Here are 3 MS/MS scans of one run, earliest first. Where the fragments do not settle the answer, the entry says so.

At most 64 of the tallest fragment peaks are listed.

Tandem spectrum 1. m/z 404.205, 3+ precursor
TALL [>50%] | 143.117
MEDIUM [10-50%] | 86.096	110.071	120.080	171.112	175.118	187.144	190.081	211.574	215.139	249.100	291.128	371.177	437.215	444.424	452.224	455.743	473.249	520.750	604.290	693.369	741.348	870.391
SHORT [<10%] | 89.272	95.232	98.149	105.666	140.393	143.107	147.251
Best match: GLGLEHMNSPR [firm, 99%]
Peak labels: 86.096 imm. L/I; 110.071 imm. H; 143.117 a2; 171.112 b2; 175.118 y1; 371.177 y6++; 437.215 internal GLEH; 473.249 y4; 520.750 y9++; 604.290 y5; 741.348 y6; 870.391 y7

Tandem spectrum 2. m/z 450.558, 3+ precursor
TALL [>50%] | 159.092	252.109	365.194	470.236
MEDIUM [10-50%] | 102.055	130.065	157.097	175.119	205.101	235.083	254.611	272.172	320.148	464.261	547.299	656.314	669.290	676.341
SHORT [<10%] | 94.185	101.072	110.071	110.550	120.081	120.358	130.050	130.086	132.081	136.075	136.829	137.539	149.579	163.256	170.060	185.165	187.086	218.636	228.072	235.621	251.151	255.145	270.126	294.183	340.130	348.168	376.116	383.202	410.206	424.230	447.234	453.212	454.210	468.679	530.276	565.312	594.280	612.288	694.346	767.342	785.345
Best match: NHIVTEWDT(-h2o)PR [tentative, 55%]; alternatively NHIVTEWD(-h2o)TPR [speculative, 35%]
Peak labels (first sequence): 102.055 imm. E; 110.071 imm. H; 159.092 imm. W; 175.119 y1; 235.083 b2-NH3; 235.621 y4++; 251.151 internal HI; 252.109 b2; 255.145 y2-NH3; 272.172 y2; 320.148 y5-NH3++; 348.168 b3-NH3; 365.194 b3; 447.234 b4-NH3; 453.212 y4-NH3; 464.261 b4; 470.236 y4; 547.299 b5-H2O; 565.312 b5; 656.314 y5; 676.341 b6-H2O; 694.346 b6; 767.342 y6-H2O

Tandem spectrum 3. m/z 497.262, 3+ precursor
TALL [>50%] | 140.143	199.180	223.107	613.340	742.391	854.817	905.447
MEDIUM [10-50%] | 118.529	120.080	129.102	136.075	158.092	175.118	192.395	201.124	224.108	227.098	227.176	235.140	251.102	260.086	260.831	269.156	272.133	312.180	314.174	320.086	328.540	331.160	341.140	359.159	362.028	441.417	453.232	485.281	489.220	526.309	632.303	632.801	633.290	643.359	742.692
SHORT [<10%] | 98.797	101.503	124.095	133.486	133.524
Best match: ILSN(deam)GVYESTLHR [good, 90%]
Peak labels: 136.075 imm. Y; 158.092 y1-NH3; 175.118 y1; 199.180 a2; 201.124 internal LS; 227.176 b2; 260.086 internal SN(deam)G; 312.180 y2; 359.159 internal SN(deam)GV; 453.232 y7++; 526.309 y4; 613.340 y5; 632.303 y11++; 632.801 y11++ isotope; 742.391 y6; 905.447 y7

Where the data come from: The sample was prepared from Arabidopsis thaliana. The sample: material: seedlings; time: 1 week old; genotype: wild type; treatment: GFP-Trap pull-down; extract: GFP-Trap immunoprecipitate, on-bead digest. Protease used: trypsin. Acquisition details: instrument Orbitrap Eclipse, fragmentation HCD.